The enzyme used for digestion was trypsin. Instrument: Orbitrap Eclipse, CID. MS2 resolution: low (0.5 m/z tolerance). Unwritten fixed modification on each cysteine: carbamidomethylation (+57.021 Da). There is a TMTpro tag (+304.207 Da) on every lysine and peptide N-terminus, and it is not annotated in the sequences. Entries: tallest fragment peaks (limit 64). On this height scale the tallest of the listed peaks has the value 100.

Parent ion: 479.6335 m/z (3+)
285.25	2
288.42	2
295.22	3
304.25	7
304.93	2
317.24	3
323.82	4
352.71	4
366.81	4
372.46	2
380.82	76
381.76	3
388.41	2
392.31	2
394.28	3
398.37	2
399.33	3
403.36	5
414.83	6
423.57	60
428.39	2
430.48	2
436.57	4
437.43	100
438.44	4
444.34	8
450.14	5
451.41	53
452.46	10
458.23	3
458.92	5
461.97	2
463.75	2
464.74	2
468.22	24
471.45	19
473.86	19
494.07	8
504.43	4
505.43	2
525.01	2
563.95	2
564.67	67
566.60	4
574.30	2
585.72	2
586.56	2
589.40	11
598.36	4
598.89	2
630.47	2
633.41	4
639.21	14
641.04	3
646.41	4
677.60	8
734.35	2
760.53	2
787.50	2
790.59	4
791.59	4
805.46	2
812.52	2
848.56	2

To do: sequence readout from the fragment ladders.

Taking the precursor at m/z 479.6335 with its charge of 3+, we get a neutral mass of 1435.879 Da.

y series, C-terminal end first, starting from the mass of water plus a proton (19.018):
y1 451.41: +432.39 = K(+304.21)
y2 564.67: +113.26 = L/I
y3 677.60: +112.93 = L/I
y5 848.56: +170.96 = maybe G + N; order not shown
Last y ion to MH+: 588.33 = maybe F + H, or H + M(+15.99), or Q + R, after taking off the terminal +304.21; order not shown

b ions: N-terminus first, starting mass one proton (1.007):
b2 589.40: +588.39 = maybe F + H, or H + M(+15.99), or Q + R, after taking off the terminal +304.21; order not shown
b3 646.41: +57.01 = G
b4 760.53: +114.12 = N
From the final b ion to the full peptide (MH+, water subtracted): 658.35 = an unassigned stretch

These steps get as far as {588.39}GNLLK, leaving the gaps open. Any L could be I.

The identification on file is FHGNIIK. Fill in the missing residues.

Gap 588.39 -> [TMTpro]-FH (588.334)
Its calculated mass is 1435.880 Da, and the precursor gives 1435.879.

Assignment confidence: 0.99
Explained peaks: y1+ (451.41); y2+ (564.67); y3+ (677.60); y5+ (848.56); b2+ (589.40); b3+ (646.41); b4+ (760.53); b4++ (380.82); b5++ (437.43); precursor-H2O+++ (473.86)